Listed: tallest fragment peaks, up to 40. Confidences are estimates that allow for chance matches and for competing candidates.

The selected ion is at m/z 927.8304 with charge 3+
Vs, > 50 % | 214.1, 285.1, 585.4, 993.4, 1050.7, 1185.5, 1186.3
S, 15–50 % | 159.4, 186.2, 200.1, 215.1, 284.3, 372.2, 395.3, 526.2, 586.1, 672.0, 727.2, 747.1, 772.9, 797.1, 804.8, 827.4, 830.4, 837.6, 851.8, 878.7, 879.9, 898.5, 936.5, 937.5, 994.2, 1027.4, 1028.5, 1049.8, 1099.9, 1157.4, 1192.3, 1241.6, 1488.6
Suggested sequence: [Carbamyl]-GIAQGDVILDVAGTSVSKPSEVQAQIR (confidence 0.40)
Measured neutral mass: 2780.469 Da
Marked peaks:
y19^2 993.4
b2 214.1
y23^2 1185.5
b3 285.1
b6 585.4
y9 1027.4
y18^2 936.5
y9+i 1028.5
y20^2 1049.8
y24-H2O^3 or y24-NH3^3 827.4
b4-H2O 395.3
a2 186.2
b17-H2O^2 804.8

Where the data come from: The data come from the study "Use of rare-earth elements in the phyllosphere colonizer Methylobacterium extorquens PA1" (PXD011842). The analysed material came from Methylorubrum extorquens PA1. Peptides were generated by digestion with trypsin. For these measurements the instrument was Orbitrap Fusion and fragmentation was done by HCD. Fragment tolerance: 0.5 m/z.